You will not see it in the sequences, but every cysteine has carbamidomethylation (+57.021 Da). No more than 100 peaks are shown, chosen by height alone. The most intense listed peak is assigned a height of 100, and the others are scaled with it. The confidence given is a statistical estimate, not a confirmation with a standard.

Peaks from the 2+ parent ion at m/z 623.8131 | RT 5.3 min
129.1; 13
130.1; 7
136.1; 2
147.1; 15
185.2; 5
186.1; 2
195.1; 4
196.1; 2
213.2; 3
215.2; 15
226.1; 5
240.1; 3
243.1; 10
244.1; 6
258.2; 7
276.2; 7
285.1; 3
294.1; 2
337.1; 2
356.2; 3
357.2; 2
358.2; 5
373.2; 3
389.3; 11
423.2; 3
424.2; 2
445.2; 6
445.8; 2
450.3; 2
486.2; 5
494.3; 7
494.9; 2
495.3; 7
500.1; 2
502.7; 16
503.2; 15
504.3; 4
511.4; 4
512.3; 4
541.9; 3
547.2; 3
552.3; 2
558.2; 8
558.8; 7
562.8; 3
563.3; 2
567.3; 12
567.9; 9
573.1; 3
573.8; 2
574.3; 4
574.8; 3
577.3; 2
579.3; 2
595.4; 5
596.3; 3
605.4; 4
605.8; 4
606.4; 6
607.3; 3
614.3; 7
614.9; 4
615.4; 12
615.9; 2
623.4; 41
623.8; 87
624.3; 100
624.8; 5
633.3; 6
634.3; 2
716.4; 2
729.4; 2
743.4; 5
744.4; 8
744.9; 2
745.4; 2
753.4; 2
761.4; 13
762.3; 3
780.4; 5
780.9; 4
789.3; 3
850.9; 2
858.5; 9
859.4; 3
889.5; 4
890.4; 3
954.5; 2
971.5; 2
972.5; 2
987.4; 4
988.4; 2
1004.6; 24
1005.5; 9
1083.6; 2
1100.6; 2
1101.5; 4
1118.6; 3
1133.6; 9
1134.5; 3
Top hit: IEDKQEDLEK, 0.99
Chemical formula: C52H87N13O22 | Monoisotopic mass: 1245.6089 Da | Precursor error: +2.2 ppm | Bond coverage: 9 of 9 | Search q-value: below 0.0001 | Protein's organism: Nitrosopumilus maritimus | Observed mass: 1245.612 Da
Annotated peaks: 147.1 y1 +K, 276.2 y2 +E, 389.3 y3 +L, 504.3 y4 +D, 633.3 y5 +E, 761.4 y6 +Q, 889.5 y7 +K, 445.2 y7^2, 1004.6 y8 +D, 502.7 y8^2, 1133.6 y9 +E, 567.3 y9^2, 243.1 b2 +IE, 358.2 b3 +D, 486.2 b4 +K, 614.3 b5 +Q, 743.4 b6 +E, 858.5 b7 +D, 971.5 b8 +L, 1100.6 b9 +E, 129.1 y1-18, 258.2 y2-18, 1083.6 b9-17, 215.2 a2, 614.9 precursor-18^2, 634.3 y5 13C, 762.3 y6 13C, 859.4 b7 13C, 1005.5 y8 13C, 1134.5 y9 13C

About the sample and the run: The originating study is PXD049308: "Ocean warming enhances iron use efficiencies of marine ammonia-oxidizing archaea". Sample organism: Nitrosopumilus maritimus SCM1. Sample conditions: strain: SCM1; material: whole cells; medium: trace metal clean medium with 1 mM ammonia. The peptides come from proteins digested with trypsin. The instrument used was Orbitrap Fusion. Expect fragment mass errors of up to 0.5 m/z.